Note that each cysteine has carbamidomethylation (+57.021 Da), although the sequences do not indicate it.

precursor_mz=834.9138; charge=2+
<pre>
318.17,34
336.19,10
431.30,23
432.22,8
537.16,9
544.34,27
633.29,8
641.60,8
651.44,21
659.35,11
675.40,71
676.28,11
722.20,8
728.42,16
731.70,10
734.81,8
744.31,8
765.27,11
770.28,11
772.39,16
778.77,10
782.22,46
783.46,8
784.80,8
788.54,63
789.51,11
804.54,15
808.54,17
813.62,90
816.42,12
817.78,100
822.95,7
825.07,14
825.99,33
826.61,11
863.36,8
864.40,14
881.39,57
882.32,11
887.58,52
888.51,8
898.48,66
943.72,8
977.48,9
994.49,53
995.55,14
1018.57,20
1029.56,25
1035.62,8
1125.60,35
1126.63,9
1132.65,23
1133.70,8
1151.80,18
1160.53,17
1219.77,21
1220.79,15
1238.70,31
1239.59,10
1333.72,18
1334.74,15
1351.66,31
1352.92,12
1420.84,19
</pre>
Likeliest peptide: [Ammonia-loss]-QHSNSNMVIMLIGNK
Chance of being right: 0.99
Modified residues: ammonia loss on the N-terminus
Formula: C70H117N21O22S2
Precursor error: +0.4 ppm
Protein: Ras-related protein Rab-2A (Rab2a, P53994)
Species: Mus musculus
Neutral mass: 1667.813 Da
Residues the ladder does not order: Q1-H2, G13-K15
Fragment assignments:
y3: 318.17
b3: 336.19
y4: 431.30
b5: 537.16
y5: 544.34
b6-H2O: 633.29
y6: 675.40
y6 M+1: 676.28
b7-NH3: 765.27
b7: 782.22
y7: 788.54
y7 M+1: 789.51
parent-H2O^2+: 825.99
b8-H2O: 863.36
b8-NH3: 864.40
b8: 881.39
b8 M+1: 882.32
y8: 887.58
y8 M+1: 888.51
b9-NH3: 977.48
b9: 994.49
b9 M+1: 995.55
y9: 1018.57
b10: 1125.60
b10 M+1: 1126.63
y10: 1132.65
y10 M+1: 1133.70
y11: 1219.77
y11 M+1: 1220.79
b11: 1238.70
b11 M+1: 1239.59
y12 or b12-H2O: 1333.72
b12: 1351.66
y13: 1420.84

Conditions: Species of origin: Mus musculus. The sample: strain: 4T1; material: extracellular vesicles; treatment: vehicle (cremophor); time: 72 h; medium: EV-depleted medium with 5% FBS. Mass spectrometer used: LTQ Orbitrap Elite. The fragment scans are low resolution (about ±0.5 m/z).